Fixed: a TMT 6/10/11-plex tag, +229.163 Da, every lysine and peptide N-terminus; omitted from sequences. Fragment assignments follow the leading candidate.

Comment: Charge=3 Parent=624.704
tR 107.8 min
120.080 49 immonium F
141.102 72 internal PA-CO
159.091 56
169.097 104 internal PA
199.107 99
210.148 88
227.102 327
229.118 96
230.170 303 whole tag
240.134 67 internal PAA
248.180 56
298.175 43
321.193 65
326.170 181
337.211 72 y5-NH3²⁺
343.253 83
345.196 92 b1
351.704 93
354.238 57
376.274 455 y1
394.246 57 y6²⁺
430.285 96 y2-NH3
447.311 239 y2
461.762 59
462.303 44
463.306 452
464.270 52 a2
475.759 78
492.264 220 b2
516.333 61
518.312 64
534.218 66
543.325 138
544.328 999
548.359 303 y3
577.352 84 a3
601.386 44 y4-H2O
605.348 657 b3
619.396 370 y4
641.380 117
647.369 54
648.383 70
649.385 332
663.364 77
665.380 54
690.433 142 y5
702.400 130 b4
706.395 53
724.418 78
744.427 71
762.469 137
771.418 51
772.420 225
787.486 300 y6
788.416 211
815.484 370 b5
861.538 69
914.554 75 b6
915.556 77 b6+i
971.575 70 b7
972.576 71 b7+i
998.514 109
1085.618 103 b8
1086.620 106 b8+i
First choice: DFLPIVGNPAATAK (secure, 99%)
Modified residues: only the fixed ones; Molecular formula: C81[13C]8H144N18[15N]2O23; Theoretical neutral mass: 1871.0922 Da; Matched intensity: 49%; Cleavages seen: 13 of 13; Species: Drosophila melanogaster; Precursor neutral mass: 1871.090 Da; Stretches of unproven order: none

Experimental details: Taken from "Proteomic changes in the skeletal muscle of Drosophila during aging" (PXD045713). The origin of the sample is Drosophila melanogaster. Conditions of this sample: run type: fraction series; strain: w1118; material: thorax (skeletal muscle), male; mixed conditions: age 1 week and 8 weeks; fraction: 4. Proteolysis: trypsin. Acquisition: HCD on Orbitrap Fusion.